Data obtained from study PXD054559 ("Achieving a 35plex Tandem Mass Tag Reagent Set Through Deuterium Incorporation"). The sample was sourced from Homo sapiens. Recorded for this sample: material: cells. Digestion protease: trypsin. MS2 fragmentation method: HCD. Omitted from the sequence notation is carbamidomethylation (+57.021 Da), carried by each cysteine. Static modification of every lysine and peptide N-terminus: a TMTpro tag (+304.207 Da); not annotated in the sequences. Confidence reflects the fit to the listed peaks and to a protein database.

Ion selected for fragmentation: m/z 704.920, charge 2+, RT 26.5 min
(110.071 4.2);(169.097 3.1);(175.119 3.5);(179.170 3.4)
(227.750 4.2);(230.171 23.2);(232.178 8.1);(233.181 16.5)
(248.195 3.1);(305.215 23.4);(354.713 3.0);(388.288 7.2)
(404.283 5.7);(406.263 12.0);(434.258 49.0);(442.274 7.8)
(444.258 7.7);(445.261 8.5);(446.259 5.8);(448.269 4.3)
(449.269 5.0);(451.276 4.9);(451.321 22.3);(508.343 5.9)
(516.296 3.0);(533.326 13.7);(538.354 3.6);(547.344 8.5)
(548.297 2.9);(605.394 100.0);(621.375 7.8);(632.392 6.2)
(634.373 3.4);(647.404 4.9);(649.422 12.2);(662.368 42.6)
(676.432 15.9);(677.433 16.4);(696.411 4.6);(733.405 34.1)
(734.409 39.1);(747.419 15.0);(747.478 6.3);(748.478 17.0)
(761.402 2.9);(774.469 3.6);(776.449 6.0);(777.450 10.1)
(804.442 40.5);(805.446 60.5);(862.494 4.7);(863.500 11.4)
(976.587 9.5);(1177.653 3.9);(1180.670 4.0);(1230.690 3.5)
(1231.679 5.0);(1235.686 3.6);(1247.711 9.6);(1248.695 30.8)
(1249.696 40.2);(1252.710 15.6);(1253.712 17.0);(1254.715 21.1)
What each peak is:
451.321  y1+ +K
508.343  y2+ +G
605.394  y3+ +P
676.432  y4+ +A
862.494  y6+ +DA
434.258  b1+ +E
547.344  b2+ +L
662.368  b3+ +D
733.405  b4+ +A
804.442  b5+ +A
406.263  a1+
634.373  a3+
776.449  a5+
696.411  parent-NH3++
305.215  cleaved tag
Top candidate: ELDAAPGK
ID confidence: 0.99
Modified residues: only the fixed ones
Formula: C50[13C]14H107N11[15N]4O19
Theoretical neutral mass: 1407.8219 Da
Bonds covered: 7 of 7
From protein: Protein SDA1 homolog (SDAD1, Q9NVU7)
Protein's organism: Homo sapiens
Stretches of unproven order: none